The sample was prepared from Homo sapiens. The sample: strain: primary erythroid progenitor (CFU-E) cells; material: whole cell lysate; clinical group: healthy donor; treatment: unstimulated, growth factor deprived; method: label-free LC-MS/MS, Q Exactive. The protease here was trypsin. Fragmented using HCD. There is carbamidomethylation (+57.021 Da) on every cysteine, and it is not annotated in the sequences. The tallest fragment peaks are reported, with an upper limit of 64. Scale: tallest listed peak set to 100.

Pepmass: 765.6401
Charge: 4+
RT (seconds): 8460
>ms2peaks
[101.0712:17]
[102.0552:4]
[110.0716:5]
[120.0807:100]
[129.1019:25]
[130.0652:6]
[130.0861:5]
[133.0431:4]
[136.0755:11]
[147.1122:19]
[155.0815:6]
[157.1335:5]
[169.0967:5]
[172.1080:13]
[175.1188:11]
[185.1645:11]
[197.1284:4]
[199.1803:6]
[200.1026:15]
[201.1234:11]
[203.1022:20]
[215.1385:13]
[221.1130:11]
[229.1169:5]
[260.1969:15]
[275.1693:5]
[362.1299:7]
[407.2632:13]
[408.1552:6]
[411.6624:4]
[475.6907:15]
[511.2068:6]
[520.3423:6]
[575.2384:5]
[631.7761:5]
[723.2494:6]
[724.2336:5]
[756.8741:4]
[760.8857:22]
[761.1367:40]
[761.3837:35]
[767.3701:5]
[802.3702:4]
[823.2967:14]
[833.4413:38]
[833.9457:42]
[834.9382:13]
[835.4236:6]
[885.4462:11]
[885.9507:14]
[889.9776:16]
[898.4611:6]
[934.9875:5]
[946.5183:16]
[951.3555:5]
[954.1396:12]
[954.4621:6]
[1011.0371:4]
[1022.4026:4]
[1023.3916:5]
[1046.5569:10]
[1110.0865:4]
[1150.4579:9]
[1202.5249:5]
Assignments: y(1) +K (147.1122) | y(2) +L (260.1969) | y(3) +F (407.2632) | y(4) +L (520.3423) | y(14)^2+ (833.4413) | y(15)^2+ +L (889.9776) | y(16)^2+ +I (946.5183) | y(19)^2+ +QAQ (1110.0865) | b(2) +QA (200.1026) | y(1)-H2O (129.1019) | y(1)-NH3 (130.0861) | b(6)-H2O (723.2494) | b(6)-NH3 (724.2336) | b(6)-H2O^2+ (362.1299) | b(7)-NH3 (823.2967) | b(7)-H2O^2+ (411.6624) | b(8)-NH3 (951.3555) | b(8)-H2O^2+ (475.6907) | b(9)-NH3 (1022.4026) | b(9)-H2O^2+ (511.2068) | b(10)-NH3 (1150.4579) | b(10)-H2O^2+ (575.2384) | b(11)-H2O^2+ (631.7761) | a(1) (101.0712) | a(2) (172.1080) | precursor-H2O^4+ (760.8857) | precursor-NH3^4+ (761.1367) | internal SL (201.1234) | internal LD (229.1169) | immonium E (102.0552) | immonium H (110.0716) | immonium F (120.0807) | immonium C(cam) (133.0431) | precursor-NH3^4+ isotope (761.3837) | y(14)^2+ isotope (833.9457)
Best hit: QACEDHVQAQILPFREDSLDSVLFLK via the M+1 peak [0.85] / none of these [0.15]
PTMs: only the fixed ones | Elemental formula: C135H212N36O43S | Share of listed intensity explained: 71% | Protein match: Cullin-4A (CUL4A, Q13619) | Position in protein: 108-133